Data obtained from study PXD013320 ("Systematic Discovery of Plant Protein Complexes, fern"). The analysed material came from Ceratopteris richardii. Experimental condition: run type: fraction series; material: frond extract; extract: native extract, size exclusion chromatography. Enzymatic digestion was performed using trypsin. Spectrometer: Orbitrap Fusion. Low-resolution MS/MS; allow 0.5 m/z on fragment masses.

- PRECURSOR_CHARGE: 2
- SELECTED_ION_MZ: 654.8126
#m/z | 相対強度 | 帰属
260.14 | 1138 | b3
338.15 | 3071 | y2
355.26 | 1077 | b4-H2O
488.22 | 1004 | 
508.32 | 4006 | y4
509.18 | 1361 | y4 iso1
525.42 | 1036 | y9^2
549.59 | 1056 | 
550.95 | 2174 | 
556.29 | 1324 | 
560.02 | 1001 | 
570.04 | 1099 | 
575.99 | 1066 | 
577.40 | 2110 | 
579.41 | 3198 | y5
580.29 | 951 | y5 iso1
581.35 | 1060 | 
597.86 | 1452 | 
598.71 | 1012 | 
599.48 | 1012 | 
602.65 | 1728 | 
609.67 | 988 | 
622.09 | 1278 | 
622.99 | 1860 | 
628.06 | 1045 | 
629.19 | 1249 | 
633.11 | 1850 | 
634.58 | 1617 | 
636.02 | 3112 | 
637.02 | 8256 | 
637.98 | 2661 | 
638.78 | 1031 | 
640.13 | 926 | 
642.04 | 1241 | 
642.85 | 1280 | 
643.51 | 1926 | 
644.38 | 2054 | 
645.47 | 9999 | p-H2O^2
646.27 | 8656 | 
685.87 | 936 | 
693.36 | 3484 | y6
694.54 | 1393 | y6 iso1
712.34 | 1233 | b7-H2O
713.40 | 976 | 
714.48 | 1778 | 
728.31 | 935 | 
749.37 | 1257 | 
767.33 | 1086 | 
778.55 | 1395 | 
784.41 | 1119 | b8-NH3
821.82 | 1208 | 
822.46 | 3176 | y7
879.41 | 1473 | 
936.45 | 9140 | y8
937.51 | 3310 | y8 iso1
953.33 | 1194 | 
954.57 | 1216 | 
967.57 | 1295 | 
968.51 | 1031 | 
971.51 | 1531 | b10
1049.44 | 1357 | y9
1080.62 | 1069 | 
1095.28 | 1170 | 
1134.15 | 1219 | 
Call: DGSLNENAGIYR
ID confidence: 99%
Mods: none | Chemical formula: C54H85N17O21 | Calculated monoisotopic mass: 1307.6106 Da | Error: +0.0 ppm | Backbone bonds with an ion: 7 of 11 | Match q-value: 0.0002 | Protein match: valine--tRNA ligase (KP509_08G062000, A0A8T2U657) | Position in protein: 362-373 | Organism: Ceratopteris richardii